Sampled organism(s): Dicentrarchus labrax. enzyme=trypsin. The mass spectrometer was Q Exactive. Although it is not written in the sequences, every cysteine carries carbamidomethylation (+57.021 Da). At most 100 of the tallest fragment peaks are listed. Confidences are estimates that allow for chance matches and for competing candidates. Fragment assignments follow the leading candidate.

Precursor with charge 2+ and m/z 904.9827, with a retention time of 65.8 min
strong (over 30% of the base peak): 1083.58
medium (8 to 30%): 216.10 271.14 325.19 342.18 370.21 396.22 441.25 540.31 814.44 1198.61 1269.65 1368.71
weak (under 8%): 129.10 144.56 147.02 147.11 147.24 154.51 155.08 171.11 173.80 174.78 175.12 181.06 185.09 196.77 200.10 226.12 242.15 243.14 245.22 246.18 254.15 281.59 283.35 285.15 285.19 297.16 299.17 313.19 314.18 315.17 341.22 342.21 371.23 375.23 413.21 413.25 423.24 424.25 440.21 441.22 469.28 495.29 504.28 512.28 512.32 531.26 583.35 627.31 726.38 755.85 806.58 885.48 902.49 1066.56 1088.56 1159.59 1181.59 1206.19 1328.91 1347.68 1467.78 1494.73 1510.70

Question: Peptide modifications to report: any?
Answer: No reportable modification.

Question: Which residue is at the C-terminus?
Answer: R, that is, arginine.

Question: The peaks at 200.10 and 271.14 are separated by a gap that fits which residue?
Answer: Peak-to-peak difference 71.04; matches alanine (A), residue mass 71.04.

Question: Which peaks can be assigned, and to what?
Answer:
175.12 y1
375.23 y3
504.28 y4
814.44 y7
885.48 y8
1083.58 y10
1198.61 y11
1269.65 y12
1368.71 y13
1467.78 y14
200.10 b3
271.14 b4
342.18 b5
441.25 b6
540.31 b7
726.38 b9
1066.56 y10-NH3
1181.59 y11-NH3
423.24 b6-H2O
243.14 a4
314.18 a5
413.25 a6
512.32 a7
171.11 internal AV
242.15 internal AAV
285.15 internal AAAA
313.19 internal AAAV
341.22 internal AAVV
440.21 internal PNVE

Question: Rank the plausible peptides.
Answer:
1. GAAAAVVADPTAPNVEVTR (prob. 99%)

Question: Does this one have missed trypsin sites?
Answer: None.

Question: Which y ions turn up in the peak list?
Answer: y1, y3, y4, y7, y8, y10, y11, y12, y13 and y14.